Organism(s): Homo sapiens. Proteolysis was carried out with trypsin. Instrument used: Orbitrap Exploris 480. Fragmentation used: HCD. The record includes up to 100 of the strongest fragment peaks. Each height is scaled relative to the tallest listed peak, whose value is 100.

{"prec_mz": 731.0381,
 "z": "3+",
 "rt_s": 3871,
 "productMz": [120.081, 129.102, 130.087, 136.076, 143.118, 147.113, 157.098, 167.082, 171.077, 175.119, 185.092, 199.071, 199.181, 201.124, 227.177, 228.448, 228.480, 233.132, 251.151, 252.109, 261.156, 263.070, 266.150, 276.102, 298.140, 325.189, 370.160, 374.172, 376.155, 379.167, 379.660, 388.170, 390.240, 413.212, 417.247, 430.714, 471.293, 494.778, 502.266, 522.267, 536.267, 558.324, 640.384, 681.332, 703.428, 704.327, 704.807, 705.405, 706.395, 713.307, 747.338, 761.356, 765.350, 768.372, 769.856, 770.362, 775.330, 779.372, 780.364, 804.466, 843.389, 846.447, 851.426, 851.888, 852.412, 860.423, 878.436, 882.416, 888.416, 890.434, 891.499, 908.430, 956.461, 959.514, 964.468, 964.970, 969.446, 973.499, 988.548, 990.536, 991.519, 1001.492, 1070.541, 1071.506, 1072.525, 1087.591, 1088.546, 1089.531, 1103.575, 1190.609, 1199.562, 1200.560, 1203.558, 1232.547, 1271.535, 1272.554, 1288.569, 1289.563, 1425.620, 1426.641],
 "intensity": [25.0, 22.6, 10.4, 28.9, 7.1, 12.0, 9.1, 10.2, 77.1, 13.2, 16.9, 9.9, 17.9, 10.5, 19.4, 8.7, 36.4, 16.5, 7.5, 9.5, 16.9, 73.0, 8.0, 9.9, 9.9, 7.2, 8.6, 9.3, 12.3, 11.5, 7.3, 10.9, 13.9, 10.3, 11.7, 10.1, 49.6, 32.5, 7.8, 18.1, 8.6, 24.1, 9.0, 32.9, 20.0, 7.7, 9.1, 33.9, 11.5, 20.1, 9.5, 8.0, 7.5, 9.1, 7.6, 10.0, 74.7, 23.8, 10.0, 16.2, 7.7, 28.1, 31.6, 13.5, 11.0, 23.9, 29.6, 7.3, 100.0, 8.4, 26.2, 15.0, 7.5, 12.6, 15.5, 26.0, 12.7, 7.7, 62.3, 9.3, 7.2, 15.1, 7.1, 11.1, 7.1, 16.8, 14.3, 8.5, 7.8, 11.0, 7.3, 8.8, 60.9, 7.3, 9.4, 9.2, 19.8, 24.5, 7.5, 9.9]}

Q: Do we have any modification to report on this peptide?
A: No reportable modification.

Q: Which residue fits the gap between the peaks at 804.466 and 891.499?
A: The residue mass of serine (S) is 87.032, which matches the gap of 87.033.

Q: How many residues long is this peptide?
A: 21 residues in total.

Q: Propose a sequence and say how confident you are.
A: {"SGSDRNSAILSDPSVFSPLNK": "near certain, 99%"}

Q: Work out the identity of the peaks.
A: 120.081 (imm F), 129.102 (y1-H2O), 130.087 (y1-NH3), 147.113 (y1), 261.156 (y2), 325.189 (internal PLN), 379.167 (b8-H2O^2), 379.660 (b8-NH3^2), 388.170 (b8^2), 471.293 (y4), 494.778 (y9^2), 536.267 (b11-NH3^2), 558.324 (y5), 705.405 (y6), 747.338 (a8), 775.330 (b8), 804.466 (y7), 852.412 (b17-NH3^2), 860.423 (a9), 888.416 (b9), 891.499 (y8), 988.548 (y9), 1001.492 (b10), 1070.541 (b11-H2O), 1071.506 (b11-NH3), 1088.546 (b11), 1103.575 (y10), 1190.609 (y11), 1203.558 (b12)